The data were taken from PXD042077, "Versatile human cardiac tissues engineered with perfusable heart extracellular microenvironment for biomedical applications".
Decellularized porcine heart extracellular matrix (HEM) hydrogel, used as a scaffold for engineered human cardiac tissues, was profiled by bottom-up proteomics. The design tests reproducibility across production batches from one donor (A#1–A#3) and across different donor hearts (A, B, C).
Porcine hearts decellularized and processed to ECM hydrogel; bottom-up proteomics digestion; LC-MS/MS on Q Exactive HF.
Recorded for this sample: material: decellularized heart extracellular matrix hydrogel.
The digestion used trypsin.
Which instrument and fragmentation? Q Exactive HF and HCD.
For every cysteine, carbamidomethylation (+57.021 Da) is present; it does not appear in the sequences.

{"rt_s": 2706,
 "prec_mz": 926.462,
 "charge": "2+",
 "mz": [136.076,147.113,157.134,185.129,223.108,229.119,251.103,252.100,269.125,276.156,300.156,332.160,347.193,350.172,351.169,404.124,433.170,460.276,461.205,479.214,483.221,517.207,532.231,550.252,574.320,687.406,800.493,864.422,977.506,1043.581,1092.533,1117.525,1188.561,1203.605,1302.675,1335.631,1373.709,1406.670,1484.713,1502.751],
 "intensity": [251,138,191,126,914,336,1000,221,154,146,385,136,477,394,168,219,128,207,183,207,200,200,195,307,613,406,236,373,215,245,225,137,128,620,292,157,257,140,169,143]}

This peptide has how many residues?
The peptide is 16 residues long.

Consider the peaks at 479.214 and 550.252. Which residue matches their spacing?
Peak-to-peak difference 71.038; matches alanine (A), residue mass 71.037.

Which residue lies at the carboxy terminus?
K, that is, lysine.

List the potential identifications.
SYVEAVCNEIINIAEK (secure, 99%)

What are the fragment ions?
b2 at 251.103 | a2 at 223.108 | y10 at 1203.605 | y5 at 574.320 | y3 at 347.193 | y6 at 687.406 | b3 at 350.172 | internal VEA at 300.156 | internal VE at 229.119 | b5 at 550.252 | y11 at 1302.675 | y12 at 1373.709 | imm. Y at 136.076 | y9 at 1043.581 | y7 at 800.493 | internal CNE at 404.124 | b4 at 479.214 | y4 at 460.276 | internal CNEI at 517.207 | internal IA-CO at 157.134 | b4-H2O at 461.205 | y2 at 276.156 | y13 at 1502.751 | y1 at 147.113 | b3-H2O at 332.160 | internal IA at 185.129

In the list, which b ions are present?
b2, b3, b4 and b5.

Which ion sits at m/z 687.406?
The ion y6 gives the peak at m/z 687.406; it corresponds to the last 6 residues (INIAEK), charge 1+.